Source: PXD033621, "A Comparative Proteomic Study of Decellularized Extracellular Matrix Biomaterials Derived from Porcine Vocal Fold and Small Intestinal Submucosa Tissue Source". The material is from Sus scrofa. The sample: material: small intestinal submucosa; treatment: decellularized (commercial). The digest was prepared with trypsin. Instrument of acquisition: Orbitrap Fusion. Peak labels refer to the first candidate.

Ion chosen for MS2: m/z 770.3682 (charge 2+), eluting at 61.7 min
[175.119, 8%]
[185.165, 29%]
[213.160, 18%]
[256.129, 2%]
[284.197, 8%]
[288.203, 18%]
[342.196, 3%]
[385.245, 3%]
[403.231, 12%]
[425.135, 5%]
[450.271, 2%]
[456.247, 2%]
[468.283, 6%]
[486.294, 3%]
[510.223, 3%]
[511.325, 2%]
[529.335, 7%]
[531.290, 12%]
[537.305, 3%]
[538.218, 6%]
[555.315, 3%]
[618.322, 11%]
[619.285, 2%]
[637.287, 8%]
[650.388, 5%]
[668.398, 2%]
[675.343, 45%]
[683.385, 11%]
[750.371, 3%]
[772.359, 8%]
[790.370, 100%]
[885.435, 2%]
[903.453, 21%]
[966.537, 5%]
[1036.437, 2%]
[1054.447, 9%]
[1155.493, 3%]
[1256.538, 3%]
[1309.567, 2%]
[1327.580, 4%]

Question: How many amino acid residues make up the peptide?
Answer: 14 residues.

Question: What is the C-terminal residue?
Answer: Arginine, written R.

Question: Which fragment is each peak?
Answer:
790.370	y7+
675.343	y6+
185.165	a2+
903.453	y8+
288.203	y2+
213.160	b2+
531.290	y4+
403.231	y3+
618.322	y5+
1054.447	y9+
772.359	y7-H2O+
175.119	y1+
284.197	b3+
637.287	b6+
468.283	b5-H2O+
425.135	internal ATTC(triox)
1327.580	y12+
1155.493	y10+
385.245	b4+
1256.538	y11+
486.294	b5+
750.371	b7+
1036.437	y9-H2O+
1309.567	y12-H2O+
885.435	y8-H2O+

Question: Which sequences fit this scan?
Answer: VIATTC(triox)LDGSQDLR
Reliability: highly likely, 90%

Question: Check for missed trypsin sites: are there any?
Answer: No missed cleavages.

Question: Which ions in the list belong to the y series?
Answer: y1, y2, y3, y4, y5, y6, y7, y8, y9, y10, y11 and y12.

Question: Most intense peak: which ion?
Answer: Assignment for m/z 790.370: y7+, i.e. the last 7 residues (DGSQDLR), charge 1+.